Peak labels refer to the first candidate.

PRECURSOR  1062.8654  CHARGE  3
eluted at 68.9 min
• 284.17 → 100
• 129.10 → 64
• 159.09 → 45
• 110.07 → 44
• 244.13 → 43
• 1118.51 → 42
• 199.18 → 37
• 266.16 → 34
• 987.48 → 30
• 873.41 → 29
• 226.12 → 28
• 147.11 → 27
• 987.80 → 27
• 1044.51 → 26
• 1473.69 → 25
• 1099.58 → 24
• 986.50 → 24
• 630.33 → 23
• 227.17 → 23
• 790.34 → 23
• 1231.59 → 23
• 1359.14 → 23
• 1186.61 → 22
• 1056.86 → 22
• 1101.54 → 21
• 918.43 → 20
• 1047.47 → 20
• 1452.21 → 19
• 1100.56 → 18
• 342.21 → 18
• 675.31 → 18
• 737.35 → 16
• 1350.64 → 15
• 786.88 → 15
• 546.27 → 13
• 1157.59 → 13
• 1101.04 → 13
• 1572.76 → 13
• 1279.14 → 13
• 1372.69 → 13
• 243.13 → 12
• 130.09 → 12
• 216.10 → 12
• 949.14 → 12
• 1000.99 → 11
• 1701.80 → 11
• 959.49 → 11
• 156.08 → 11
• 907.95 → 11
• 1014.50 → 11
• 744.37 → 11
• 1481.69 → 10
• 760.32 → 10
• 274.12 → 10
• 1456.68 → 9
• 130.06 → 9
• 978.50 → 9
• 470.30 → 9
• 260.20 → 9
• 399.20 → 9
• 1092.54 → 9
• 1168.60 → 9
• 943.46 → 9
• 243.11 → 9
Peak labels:
- y(1)+ +K, 147.11
- y(2)+ +H, 284.17
- y(3)+ +D, 399.20
- y(4)+ +F, 546.27
- y(5)+ +E, 675.31
- y(6)+ +D, 790.34
- y(7)+ +K, 918.43
- y(8)+ +E, 1047.47
- y(9)+ +A, 1118.51
- y(10)+ +L, 1231.59
- y(12)+ +NQ, 1473.69
- y(12)++, 737.35
- y(13)+ +V, 1572.76
- y(13)++, 786.88
- y(14)+ +E, 1701.80
- y(15)++ +L, 907.95
- y(16)++ +W, 1000.99
- y(17)++ +S, 1044.51
- y(18)++ +L, 1101.04
- y(19)++ +L, 1157.59
- y(21)++ +NE, 1279.14
- y(22)++ +C[+57.0215], 1359.14
- b(2)+ +IL, 227.17
- b(3)+ +D, 342.21
- b(4)+ +K, 470.30
- b(5)+ +C[+57.0215], 630.33
- b(6)+ +N, 744.37
- b(7)+ +E, 873.41
- b(8)+ +L, 986.50
- b(9)+ +L, 1099.58
- b(10)+ +S, 1186.61
- b(11)+ +W, 1372.69
- b(16)++, 978.50
- b(24)++, 1452.21
- y(1)-H2O+, 129.10
- y(1)-NH3+, 130.09
- y(2)-H2O+, 266.16
- y(12)-NH3+, 1456.68
- y(18)-NH3++, 1092.54
- y(22)-NH3++, 1350.64
- b(10)-H2O+, 1168.60
- a(2)+, 199.18
- p-H2O+++, 1056.86
- int(NQ), 243.11
- int(EL), 243.13
- int(DK), 244.13
- int(SW), 274.12
- immonium H, 110.07
- immonium W, 159.09
- y(18)++ 13C, 1101.54
Peptide: ILDKC[+57.0215]NELLSWLEVNQLAEKDEFDHK
Confidence: confident, 99%
Modifications: carbamidomethylation on C5
Elemental formula: C141H220N36O46S
Precursor mass error: +1.3 ppm
Share of listed intensity explained: 84%
Source protein: Heat shock 70 kDa protein 1-like (HSPA1L, P34931)
Organism: Homo sapiens
Observed mass: 3185.574 Da
Order not fixed by the main ion series: N15-Q16

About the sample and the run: Organism(s): Homo sapiens. Experimental condition: material: ejaculated spermatozoa. Enzyme used for proteolysis: trypsin. Method used for fragmentation: HCD.